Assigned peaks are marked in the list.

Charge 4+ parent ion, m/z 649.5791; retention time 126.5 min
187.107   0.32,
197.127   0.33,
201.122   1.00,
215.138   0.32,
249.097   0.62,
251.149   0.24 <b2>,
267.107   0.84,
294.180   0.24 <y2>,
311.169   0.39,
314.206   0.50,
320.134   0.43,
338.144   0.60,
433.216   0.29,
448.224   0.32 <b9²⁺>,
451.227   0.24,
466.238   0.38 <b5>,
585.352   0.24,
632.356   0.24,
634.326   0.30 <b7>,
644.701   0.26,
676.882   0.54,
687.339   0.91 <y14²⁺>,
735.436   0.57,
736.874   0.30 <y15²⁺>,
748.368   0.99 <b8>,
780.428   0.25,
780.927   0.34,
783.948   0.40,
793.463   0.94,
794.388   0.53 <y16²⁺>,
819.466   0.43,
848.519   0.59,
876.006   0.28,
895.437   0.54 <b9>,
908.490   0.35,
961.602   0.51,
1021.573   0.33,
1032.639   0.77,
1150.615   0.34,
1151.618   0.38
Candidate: LHGGTPANFLDVGGGATAHQVTEAFK
Estimated probability: 90%
Precursor mass error: -0.2 ppm
Intensity explained: 26%
Backbone bonds with an ion: 9 of 25
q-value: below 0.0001
Measured neutral mass: 2594.287 Da
Probably mixed in: SLLAPVNVEIDPTIHGIR/3 at m/z 648.70, with 201.122 [b2] | 314.206 [b3] | 793.463 [y7] | 908.490 [y8] | 1021.573 [y9] | 1150.615 [y10] | 1151.618 [b11]

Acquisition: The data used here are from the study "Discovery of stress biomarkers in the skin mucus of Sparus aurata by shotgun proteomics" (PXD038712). organism=Sparus aurata. Sample conditions: material: skin mucus; treatment: repeated net-handling. The protease used was trypsin. For these measurements the instrument was Q Exactive.